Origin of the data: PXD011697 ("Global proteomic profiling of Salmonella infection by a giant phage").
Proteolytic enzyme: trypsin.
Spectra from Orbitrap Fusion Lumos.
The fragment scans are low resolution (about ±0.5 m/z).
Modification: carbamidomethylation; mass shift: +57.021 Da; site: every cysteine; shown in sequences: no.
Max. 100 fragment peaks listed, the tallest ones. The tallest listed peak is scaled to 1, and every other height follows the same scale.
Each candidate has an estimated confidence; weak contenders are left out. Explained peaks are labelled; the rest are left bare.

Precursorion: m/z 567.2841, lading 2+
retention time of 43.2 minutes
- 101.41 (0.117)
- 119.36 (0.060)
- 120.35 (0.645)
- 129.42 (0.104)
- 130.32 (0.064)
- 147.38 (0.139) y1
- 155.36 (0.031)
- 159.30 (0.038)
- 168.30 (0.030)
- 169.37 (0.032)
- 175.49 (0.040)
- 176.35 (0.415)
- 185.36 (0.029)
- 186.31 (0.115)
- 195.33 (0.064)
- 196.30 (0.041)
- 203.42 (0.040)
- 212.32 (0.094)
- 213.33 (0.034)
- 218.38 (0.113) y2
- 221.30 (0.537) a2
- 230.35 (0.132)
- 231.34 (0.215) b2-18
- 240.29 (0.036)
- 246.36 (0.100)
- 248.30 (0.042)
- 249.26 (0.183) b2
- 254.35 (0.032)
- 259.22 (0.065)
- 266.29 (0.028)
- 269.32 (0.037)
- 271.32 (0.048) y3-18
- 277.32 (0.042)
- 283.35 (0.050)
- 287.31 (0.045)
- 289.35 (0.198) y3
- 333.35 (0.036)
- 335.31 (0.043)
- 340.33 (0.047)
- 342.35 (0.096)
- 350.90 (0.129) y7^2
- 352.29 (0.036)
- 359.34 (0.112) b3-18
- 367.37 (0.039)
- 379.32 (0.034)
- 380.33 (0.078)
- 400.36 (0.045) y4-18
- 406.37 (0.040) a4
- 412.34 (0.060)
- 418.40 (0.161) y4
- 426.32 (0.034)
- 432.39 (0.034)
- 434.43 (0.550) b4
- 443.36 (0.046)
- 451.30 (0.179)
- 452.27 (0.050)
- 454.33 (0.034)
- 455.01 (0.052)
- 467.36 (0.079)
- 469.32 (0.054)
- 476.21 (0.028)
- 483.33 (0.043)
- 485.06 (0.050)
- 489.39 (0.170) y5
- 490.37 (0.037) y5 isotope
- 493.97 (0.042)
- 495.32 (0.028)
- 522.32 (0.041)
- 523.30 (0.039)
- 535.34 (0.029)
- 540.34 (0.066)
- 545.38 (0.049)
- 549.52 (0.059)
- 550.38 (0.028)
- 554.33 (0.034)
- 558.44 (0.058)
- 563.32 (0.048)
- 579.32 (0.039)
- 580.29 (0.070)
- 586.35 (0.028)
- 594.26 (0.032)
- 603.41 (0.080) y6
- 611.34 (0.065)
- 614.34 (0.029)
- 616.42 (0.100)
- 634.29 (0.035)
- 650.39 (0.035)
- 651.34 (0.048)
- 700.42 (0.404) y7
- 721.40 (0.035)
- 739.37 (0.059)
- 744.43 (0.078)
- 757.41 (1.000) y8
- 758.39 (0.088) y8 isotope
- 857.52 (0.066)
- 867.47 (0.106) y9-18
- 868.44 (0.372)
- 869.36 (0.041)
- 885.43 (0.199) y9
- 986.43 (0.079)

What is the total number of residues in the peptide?
11 residues.

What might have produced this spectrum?
FTQGPNAEAAK (confidence 99%)

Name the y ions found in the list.
y1, y2, y3, y4, y5, y6, y7, y8 and y9.

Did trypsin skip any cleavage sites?
Missed sites: 0.